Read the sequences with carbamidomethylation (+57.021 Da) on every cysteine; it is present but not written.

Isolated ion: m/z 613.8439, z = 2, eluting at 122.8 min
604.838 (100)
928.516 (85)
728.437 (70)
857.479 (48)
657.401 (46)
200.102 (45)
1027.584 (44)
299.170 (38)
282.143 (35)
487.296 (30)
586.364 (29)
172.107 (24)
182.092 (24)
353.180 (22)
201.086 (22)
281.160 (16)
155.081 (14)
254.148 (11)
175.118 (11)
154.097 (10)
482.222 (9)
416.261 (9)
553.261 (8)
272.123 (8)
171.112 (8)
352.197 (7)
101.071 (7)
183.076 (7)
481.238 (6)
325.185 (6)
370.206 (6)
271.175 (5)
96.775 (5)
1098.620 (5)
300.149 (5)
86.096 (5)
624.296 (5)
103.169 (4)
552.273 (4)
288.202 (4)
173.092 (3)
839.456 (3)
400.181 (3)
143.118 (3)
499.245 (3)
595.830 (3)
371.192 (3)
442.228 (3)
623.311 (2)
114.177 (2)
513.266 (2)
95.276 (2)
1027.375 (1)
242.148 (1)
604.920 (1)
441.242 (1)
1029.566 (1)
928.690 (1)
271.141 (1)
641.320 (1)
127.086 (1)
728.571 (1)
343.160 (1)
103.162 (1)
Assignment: QAVAEAAVAQIR
Match probability: 0.99
Also possible: none
Modified residues: none; Chemical formula: C52H91N17O17; Calculated mass: 1225.6779 Da; Precursor mass error: -3.8 ppm; Intensity explained: 90%; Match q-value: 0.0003; Measured neutral mass: 1225.673 Da
Annotated peaks:
604.838 (100) = prec-H2O(2+)
928.516 (85) = y9
728.437 (70) = y7
857.479 (48) = y8
657.401 (46) = y6
200.102 (45) = b2
1027.584 (44) = y10
299.170 (38) = b3
282.143 (35) = b3-NH3
487.296 (30) = y4
586.364 (29) = y5
172.107 (24) = a2
182.092 (24) = b2-H2O
353.180 (22) = b4-NH3
201.086 (22) = internal AE
281.160 (16) = b3-H2O
155.081 (14) = unknown
254.148 (11) = unknown
175.118 (11) = y1
154.097 (10) = unknown
482.222 (9) = b5-NH3
416.261 (9) = y3
553.261 (8) = b6-NH3
272.123 (8) = internal AEA
171.112 (8) = internal AV
352.197 (7) = b4-H2O
101.071 (7) = a1
183.076 (7) = b2-NH3
481.238 (6) = b5-H2O
325.185 (6) = unknown
370.206 (6) = b4
271.175 (5) = a3
96.775 (5) = unknown
1098.620 (5) = y11
300.149 (5) = unknown
86.096 (5) = imm. L/I
624.296 (5) = b7-NH3
103.169 (4) = unknown
552.273 (4) = b6-H2O
288.202 (4) = y2
173.092 (3) = internal AE-CO
839.456 (3) = unknown
400.181 (3) = unknown
143.118 (3) = internal AV-CO
499.245 (3) = b5
595.830 (3) = unknown
371.192 (3) = internal AVAE
442.228 (3) = unknown
623.311 (2) = b7-H2O
114.177 (2) = unknown
513.266 (2) = unknown
95.276 (2) = unknown
1027.375 (1) = unknown
242.148 (1) = internal QI
604.920 (1) = unknown
441.242 (1) = unknown
1029.566 (1) = unknown
928.690 (1) = unknown
271.141 (1) = unknown
641.320 (1) = b7
127.086 (1) = unknown
728.571 (1) = unknown
343.160 (1) = internal AEAA
103.162 (1) = unknown

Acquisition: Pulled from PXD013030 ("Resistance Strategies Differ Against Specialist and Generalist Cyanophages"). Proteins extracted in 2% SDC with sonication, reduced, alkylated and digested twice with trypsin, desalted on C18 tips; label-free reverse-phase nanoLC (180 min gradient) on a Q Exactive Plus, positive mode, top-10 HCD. Sample conditions: organism: Synechococcus; treatment: cyanophage infection. Protease for the digest: trypsin. The peptide ions were fragmented by HCD.